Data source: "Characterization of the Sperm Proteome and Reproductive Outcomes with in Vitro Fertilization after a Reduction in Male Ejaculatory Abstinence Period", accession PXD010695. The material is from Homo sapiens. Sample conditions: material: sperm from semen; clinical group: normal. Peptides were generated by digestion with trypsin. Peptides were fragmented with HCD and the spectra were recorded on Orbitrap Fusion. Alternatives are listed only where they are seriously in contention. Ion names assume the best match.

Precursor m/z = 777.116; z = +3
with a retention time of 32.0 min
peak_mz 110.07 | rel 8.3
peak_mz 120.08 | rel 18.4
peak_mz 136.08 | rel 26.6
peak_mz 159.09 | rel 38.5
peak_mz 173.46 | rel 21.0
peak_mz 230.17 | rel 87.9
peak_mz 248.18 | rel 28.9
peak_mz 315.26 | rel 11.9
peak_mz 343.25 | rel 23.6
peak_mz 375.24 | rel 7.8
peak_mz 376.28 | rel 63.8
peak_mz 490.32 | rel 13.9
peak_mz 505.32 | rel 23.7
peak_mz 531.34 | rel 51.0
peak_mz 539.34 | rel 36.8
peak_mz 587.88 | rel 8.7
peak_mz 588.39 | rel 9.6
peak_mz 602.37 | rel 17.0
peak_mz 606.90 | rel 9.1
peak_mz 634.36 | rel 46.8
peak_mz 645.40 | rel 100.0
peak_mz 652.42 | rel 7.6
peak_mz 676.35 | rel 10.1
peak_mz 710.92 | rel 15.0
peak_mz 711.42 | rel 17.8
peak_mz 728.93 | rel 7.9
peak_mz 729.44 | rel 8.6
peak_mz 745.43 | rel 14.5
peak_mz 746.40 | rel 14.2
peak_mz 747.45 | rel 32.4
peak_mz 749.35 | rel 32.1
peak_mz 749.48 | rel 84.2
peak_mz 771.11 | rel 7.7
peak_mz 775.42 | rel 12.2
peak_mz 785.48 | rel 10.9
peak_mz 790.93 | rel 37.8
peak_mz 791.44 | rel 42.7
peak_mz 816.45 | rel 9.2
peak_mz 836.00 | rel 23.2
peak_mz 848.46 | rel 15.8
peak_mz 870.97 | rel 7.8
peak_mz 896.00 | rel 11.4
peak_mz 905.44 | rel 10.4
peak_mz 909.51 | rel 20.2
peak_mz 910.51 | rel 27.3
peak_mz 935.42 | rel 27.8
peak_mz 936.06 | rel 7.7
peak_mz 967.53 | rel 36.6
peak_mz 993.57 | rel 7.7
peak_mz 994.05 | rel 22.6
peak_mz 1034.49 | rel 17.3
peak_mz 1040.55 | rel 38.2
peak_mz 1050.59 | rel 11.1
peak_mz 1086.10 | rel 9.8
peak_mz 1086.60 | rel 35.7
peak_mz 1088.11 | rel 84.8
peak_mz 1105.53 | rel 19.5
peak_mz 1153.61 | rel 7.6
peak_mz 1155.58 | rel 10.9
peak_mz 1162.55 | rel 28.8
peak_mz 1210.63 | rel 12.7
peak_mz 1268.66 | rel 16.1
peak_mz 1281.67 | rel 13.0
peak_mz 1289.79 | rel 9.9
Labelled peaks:
immonium F	120.08
immonium Y	136.08
intact tag	230.17
a1	315.26
b1	343.25
y4^2	375.24
y1	376.28
b2	490.32
b5^2	531.34
y2	539.34
b6^2	587.88
b6^2 iso1	588.39
b7^2	645.40
y3	652.42
b8^2	710.92
b8^2 iso1	711.42
y4	749.48
precursor-H2O^3	771.11
b9^2	790.93
b9^2 iso1	791.44
y10^2	870.97
b11^2	896.00
y5	909.51
y12^2	994.05
y6	1040.55
y7	1155.58
y8	1268.66
b7	1289.79
Candidates, best first:
  (+229.16)-IFVK(+229.16)DLDMC(+57.02)PLYK(+229.16) (99%)
PTMs: a TMT 6/10/11-plex tag on the N-terminus, a TMT 6/10/11-plex tag on K4, carbamidomethylation on C9 and a TMT 6/10/11-plex tag on K13; Share of listed intensity explained: 52%; Bond coverage: 11 of 12; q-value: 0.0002; Source protein: Inactive serine protease 54 (PRSS54, Q6PEW0); Position in protein: 187-199; Protein's organism: Homo sapiens